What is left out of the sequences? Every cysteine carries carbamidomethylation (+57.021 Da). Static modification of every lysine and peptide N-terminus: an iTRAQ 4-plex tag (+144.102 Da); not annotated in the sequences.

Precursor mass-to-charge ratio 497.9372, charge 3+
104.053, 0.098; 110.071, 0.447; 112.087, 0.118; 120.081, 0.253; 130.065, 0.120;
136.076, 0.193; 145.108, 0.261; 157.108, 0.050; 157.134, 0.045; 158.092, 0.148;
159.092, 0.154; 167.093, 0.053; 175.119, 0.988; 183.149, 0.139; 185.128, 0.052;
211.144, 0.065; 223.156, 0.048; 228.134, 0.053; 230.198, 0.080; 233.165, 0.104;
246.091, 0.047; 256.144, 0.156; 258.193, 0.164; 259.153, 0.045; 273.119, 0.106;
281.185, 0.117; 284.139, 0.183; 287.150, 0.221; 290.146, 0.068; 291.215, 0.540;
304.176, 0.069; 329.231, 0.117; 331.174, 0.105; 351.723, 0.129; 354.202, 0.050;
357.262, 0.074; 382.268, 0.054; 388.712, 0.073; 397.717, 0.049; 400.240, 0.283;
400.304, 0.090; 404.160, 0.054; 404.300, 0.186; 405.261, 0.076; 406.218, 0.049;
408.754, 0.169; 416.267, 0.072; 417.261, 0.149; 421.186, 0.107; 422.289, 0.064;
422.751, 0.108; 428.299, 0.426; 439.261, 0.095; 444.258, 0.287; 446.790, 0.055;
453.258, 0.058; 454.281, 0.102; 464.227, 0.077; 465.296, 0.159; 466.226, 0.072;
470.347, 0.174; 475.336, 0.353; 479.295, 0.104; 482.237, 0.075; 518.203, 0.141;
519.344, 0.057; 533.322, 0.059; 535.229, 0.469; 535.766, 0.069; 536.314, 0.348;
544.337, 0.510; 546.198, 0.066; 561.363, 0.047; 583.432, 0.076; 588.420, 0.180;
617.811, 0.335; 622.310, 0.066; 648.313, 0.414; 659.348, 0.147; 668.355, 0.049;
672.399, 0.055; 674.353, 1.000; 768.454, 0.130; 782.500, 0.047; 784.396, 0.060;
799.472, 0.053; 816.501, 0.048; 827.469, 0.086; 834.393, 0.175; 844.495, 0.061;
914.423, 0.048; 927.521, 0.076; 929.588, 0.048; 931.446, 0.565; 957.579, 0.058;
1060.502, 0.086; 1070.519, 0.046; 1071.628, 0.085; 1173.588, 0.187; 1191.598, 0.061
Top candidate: LFRPWLNMDR - near certain, 99%
Modified residues: only the fixed ones | Molecular formula: C66[13C]3H106N19[15N]O15S | Error: -2.7 ppm | Bond coverage: 9 of 9 | Residues the ladder does not order: none
Matched peaks:
104.05 immonium M
112.09 immonium R-NH3
120.08 immonium F
145.11 intact tag
157.11 y1-H2O
158.09 y1-NH3
159.09 immonium W
175.12 y1
228.13 internal-LN
230.20 a1
246.09 internal-NM
256.14 internal-PW-CO
258.19 b1
273.12 y2-NH3
281.19 b3²⁺
284.14 internal-PW
290.15 y2
304.18 internal-FR
404.16 y3-NH3
405.26 b2
421.19 y3
422.75 b5²⁺
466.23 y7²⁺
479.30 b6²⁺
518.20 y4-NH3
535.23 y4
535.77 y8-NH3²⁺
536.31 b7²⁺
544.34 b3-NH3
561.36 b3
617.81 y9²⁺
648.31 y5
659.35 b9²⁺
816.50 a5
827.47 b5-NH3
834.39 y6
844.50 b5
914.42 y7-NH3
929.59 a6
931.45 y7
957.58 b6
1070.52 y8-NH3
1071.63 b7

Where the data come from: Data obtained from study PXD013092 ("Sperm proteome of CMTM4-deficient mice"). The sample material stems from Mus musculus. Sample conditions: material: sperm; itraq mix: Cmtm4 knockout and wild type. Digestion was done with trypsin. Analysis was carried out on Q Exactive.